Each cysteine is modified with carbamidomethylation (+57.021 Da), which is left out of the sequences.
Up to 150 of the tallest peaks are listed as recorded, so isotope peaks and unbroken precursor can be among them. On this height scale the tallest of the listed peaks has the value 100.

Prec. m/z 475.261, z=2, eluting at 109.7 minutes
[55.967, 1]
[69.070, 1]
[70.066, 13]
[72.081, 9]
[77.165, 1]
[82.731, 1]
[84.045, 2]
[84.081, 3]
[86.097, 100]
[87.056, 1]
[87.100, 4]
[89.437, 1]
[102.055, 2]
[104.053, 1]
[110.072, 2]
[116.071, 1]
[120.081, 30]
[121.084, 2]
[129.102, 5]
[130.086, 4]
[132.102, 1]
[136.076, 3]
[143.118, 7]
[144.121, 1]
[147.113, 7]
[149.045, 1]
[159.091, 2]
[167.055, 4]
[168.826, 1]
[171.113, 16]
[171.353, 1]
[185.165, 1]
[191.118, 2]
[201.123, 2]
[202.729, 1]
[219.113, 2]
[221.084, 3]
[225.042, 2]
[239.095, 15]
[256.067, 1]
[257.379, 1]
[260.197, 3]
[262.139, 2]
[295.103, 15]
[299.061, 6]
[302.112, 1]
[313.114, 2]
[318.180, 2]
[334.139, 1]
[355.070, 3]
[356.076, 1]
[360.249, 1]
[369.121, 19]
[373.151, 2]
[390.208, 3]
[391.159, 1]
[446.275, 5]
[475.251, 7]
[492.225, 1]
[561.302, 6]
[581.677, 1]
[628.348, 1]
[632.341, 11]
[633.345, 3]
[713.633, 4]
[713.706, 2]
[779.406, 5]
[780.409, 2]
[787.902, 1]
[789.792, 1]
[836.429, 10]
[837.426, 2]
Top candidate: LGFADWLK - almost certain, 99%
Backbone bonds with an ion: 7 of 7
Source protein: Formate dehydrogenase (CNAG_06672, J9VNC5)
Position in protein: 29-36
Organism: Cryptococcus neoformans
Stretches of unproven order: none
Fragment annotation:
mz,ion
84.081,imm. K-17
86.097,imm. L/I
87.100,imm. L/I M+1
120.081,imm. F
121.084,imm. F M+1
129.102,y1-18
130.086,y1-17
143.118,a2
144.121,a2 M+1
147.113,y1
159.091,imm. W
171.113,b2
191.118,int. FA-28
219.113,int. FA
260.197,y2
302.112,int. DW
318.180,b3
334.139,int. FAD
373.151,int. ADW
390.208,y6^2+
391.159,int. GFAD
446.275,y3
561.302,y4
632.341,y5
633.345,y5 M+1
779.406,y6
780.409,y6 M+1
836.429,y7
837.426,y7 M+1

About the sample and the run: The sample derives from Cryptococcus neoformans VNI. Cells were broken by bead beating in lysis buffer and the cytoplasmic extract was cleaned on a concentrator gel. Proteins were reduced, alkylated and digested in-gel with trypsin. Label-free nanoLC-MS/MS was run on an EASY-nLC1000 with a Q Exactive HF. Conditions of this sample: strain: clinical isolate 2807 (VNI); material: cytoplasmic protein extract of yeast cells; medium: minimal medium. The proteins underwent trypsin digestion. The experiment used Q Exactive HF as its mass spectrometer.